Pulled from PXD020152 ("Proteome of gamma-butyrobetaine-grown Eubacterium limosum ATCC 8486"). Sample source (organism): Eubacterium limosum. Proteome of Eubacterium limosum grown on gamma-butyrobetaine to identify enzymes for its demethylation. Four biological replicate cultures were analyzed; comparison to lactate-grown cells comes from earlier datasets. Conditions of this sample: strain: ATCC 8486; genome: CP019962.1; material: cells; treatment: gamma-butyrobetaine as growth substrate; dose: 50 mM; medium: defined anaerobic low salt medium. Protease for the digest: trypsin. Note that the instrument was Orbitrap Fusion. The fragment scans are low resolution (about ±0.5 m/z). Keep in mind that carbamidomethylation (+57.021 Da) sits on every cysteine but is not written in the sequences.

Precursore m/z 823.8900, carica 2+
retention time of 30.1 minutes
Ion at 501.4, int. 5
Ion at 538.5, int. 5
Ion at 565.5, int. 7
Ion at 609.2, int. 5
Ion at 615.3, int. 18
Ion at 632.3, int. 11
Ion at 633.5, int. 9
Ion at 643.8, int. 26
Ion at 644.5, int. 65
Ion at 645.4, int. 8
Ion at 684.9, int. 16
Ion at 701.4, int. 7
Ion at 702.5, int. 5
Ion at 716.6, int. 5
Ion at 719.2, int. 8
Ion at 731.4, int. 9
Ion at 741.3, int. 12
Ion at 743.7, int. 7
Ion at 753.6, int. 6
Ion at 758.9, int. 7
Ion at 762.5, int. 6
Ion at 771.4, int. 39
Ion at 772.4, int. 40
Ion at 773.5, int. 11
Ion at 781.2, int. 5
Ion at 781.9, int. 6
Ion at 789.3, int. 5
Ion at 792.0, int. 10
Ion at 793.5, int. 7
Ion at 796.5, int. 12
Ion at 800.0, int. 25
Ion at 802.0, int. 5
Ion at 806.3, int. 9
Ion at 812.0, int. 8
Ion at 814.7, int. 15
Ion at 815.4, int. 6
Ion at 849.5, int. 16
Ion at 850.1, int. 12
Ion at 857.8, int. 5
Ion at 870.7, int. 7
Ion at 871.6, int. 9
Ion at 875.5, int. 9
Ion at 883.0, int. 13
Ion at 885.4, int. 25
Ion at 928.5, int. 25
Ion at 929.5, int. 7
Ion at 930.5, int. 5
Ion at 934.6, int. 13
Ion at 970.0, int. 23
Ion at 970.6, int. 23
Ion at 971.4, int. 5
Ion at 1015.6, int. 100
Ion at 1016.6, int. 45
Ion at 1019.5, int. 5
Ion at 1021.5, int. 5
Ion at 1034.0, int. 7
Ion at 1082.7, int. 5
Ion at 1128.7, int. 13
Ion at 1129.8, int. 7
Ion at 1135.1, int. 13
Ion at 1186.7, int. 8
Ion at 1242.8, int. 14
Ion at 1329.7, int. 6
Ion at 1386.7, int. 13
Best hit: MEGSNISGVSFEVYK 0.99
Theoretical neutral mass: 1645.7658 Da
Precursor error: -0.2 ppm
Explained intensity: 41%
Taxon: Eubacterium limosum
Neutral mass: 1645.765 Da
Assigned peaks:
Ion at 501.4, int. 5 <?>
Ion at 538.5, int. 5 <y4>
Ion at 565.5, int. 7 <?>
Ion at 609.2, int. 5 <?>
Ion at 615.3, int. 18 <b6-NH3>
Ion at 632.3, int. 11 <b6>
Ion at 633.5, int. 9 <?>
Ion at 643.8, int. 26 <?>
Ion at 644.5, int. 65 <?>
Ion at 645.4, int. 8 <?>
Ion at 684.9, int. 16 <y13-H2O^2>
Ion at 701.4, int. 7 <b7-H2O>
Ion at 702.5, int. 5 <?>
Ion at 716.6, int. 5 <?>
Ion at 719.2, int. 8 <b7>
Ion at 731.4, int. 9 <?>
Ion at 741.3, int. 12 <?>
Ion at 743.7, int. 7 <?>
Ion at 753.6, int. 6 <?>
Ion at 758.9, int. 7 <?>
Ion at 762.5, int. 6 <?>
Ion at 771.4, int. 39 <?>
Ion at 772.4, int. 40 <y6>
Ion at 773.5, int. 11 <y6+i>
Ion at 781.2, int. 5 <?>
Ion at 781.9, int. 6 <?>
Ion at 789.3, int. 5 <?>
Ion at 792.0, int. 10 <?>
Ion at 793.5, int. 7 <?>
Ion at 796.5, int. 12 <?>
Ion at 800.0, int. 25 <?>
Ion at 802.0, int. 5 <?>
Ion at 806.3, int. 9 <?>
Ion at 812.0, int. 8 <?>
Ion at 814.7, int. 15 <?>
Ion at 815.4, int. 6 <?>
Ion at 849.5, int. 16 <?>
Ion at 850.1, int. 12 <?>
Ion at 857.8, int. 5 <?>
Ion at 870.7, int. 7 <?>
Ion at 871.6, int. 9 <y7>
Ion at 875.5, int. 9 <b9>
Ion at 883.0, int. 13 <?>
Ion at 885.4, int. 25 <?>
Ion at 928.5, int. 25 <y8>
Ion at 929.5, int. 7 <y8+i>
Ion at 930.5, int. 5 <?>
Ion at 934.6, int. 13 <?>
Ion at 970.0, int. 23 <?>
Ion at 970.6, int. 23 <?>
Ion at 971.4, int. 5 <?>
Ion at 1015.6, int. 100 <y9>
Ion at 1016.6, int. 45 <y9+i>
Ion at 1019.5, int. 5 <?>
Ion at 1021.5, int. 5 <?>
Ion at 1034.0, int. 7 <?>
Ion at 1082.7, int. 5 <?>
Ion at 1128.7, int. 13 <y10>
Ion at 1129.8, int. 7 <y10+i>
Ion at 1135.1, int. 13 <?>
Ion at 1186.7, int. 8 <?>
Ion at 1242.8, int. 14 <y11>
Ion at 1329.7, int. 6 <y12>
Ion at 1386.7, int. 13 <y13>